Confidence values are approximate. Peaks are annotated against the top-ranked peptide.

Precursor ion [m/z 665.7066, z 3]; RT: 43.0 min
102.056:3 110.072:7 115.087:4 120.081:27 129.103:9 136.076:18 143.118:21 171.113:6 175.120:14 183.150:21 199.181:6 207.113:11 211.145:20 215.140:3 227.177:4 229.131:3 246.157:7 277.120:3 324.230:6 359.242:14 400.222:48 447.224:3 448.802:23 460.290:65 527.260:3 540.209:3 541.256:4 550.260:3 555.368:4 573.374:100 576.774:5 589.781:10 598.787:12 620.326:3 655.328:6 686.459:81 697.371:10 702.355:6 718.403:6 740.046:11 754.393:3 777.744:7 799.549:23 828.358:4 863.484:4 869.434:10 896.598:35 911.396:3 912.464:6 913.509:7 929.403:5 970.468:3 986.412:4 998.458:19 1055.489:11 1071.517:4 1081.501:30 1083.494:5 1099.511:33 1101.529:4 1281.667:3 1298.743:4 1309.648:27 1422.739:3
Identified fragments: 175.120 -> y1, 246.157 -> y2, 359.242 -> y3, 460.290 -> y4, 573.374 -> y5, 686.459 -> y6, 799.549 -> y7, 896.598 -> y8, 448.802 -> y8++, 1298.743 -> y12, 718.403 -> y13++, 171.113 -> b2, 447.224 -> b4, 697.371 -> b6, 754.393 -> b7, 998.458 -> b9, 1099.511 -> b10, 550.260 -> b10++, 598.787 -> b11++, 1309.648 -> b12, 655.328 -> b12++, 1422.739 -> b13, 229.131 -> y2-NH3, 555.368 -> y5-H2O, 1081.501 -> b10-H2O, 541.256 -> b10-H2O++, 589.781 -> b11-H2O++, 143.118 -> a2, 970.468 -> a9, 1071.517 -> a10, 183.150 -> internal-PL-CO, 199.181 -> internal-LI-CO, 211.145 -> internal-PL, 215.140 -> internal-LT, 227.177 -> internal-LI, 277.120 -> internal-FE, 324.230 -> internal-PLI, 102.056 -> immonium E, 110.072 -> immonium H, 120.081 -> immonium F
Peptide: GLFELHGDETPLILTLAR (confidence 99%)
Modifications: none
Calculated monoisotopic mass: 1994.0837 Da
Error: +7.2 ppm
Explained intensity: 78%
Cleavages seen: 14 of 17
Neutral mass: 1994.098 Da
Order taken from the database: G1-L2, F3-E4, D8-E9

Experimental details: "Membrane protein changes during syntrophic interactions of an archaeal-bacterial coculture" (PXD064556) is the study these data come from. The study's record names Nitratidesulfovibrio vulgaris str. Hildenborough and Methanococcus maripaludis S2. Conditions of this sample: material: whole cells; medium: CCMA medium, anaerobic, 37 °C; time: stationary phase. The peptides come from proteins digested with trypsin. Tandem mass spectra were obtained on Orbitrap Exploris 480 by means of HCD fragmentation.